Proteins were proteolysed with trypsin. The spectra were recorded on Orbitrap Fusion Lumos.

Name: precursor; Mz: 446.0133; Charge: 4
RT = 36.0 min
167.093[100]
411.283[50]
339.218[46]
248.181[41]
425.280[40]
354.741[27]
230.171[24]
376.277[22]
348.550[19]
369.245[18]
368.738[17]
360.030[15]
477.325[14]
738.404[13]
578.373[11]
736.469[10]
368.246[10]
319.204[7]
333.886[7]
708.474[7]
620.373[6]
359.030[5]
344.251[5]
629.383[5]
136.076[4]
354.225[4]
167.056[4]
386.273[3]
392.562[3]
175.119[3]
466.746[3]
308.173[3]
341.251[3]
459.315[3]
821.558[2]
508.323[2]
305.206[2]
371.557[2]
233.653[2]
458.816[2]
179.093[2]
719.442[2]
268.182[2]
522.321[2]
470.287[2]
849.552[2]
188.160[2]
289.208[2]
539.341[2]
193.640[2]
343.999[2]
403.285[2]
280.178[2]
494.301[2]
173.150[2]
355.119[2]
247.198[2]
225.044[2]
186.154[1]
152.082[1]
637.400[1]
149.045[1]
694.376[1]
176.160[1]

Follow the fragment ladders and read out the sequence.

The precursor m/z of 446.0133 at charge 4+ translates to a neutral mass of 1780.024 Da.

y series read C-terminus first; origin at water plus a proton (19.018):
y1 376.277: +357.259 = K(+229.16)
y2 477.325: +101.048 = T
y3 578.373: +101.048 = T
y4 738.404: +160.031 = C(+57.02)
Going from the last y ion to the whole peptide (MH+): 1042.63 = a gap that this step does not resolve

b series (read from the N-terminus; start 1.007, a proton):
b1 386.273: +385.266 = R with the terminal +229.16
b? 637.400: +251.127 = a gap that this step does not resolve
b? 736.469: +99.069 = V
b? 849.552: +113.083 = L/I

Joining the ladders at b 849.552 and y 738.404: 194.08 = H(+57.02)

The steps fix [TMT6plex]-R[251.127 Da]VLH[Carbamidomethyl]C[Carbamidomethyl]TTK[TMT6plex], where a mass stands for residues that they leave open. Each L may be isoleucine.

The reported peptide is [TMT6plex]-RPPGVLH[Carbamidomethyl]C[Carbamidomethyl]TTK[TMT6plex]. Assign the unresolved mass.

- PPG: calculated 251.127, observed 251.127
Peptide mass: 1780.018 Da (calculated).

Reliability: 90%
Peaks accounted for: {"376.277": "y1+ +K[TMT6plex]", "477.325": "y2+ +T", "578.373": "y3+ +T", "738.404": "y4+ +C[Carbamidomethyl]", "466.746": "y5++ +H[Carbamidomethyl]", "386.273": "b1+ +[TMT6plex]-R", "193.640": "b1++", "637.400": "b4+ +PPG", "319.204": "b4++", "736.469": "b5+ +V", "368.738": "b5++", "849.552": "b6+ +L", "425.280": "b6++", "522.321": "b7++ +H[Carbamidomethyl]", "348.550": "b7+++", "459.315": "y2-H2O+", "233.653": "b2-NH3++", "620.373": "b4-NH3+", "719.442": "b5-NH3+", "694.376": "b10-H2O++", "708.474": "a5+", "821.558": "a6+", "230.171": "whole tag"}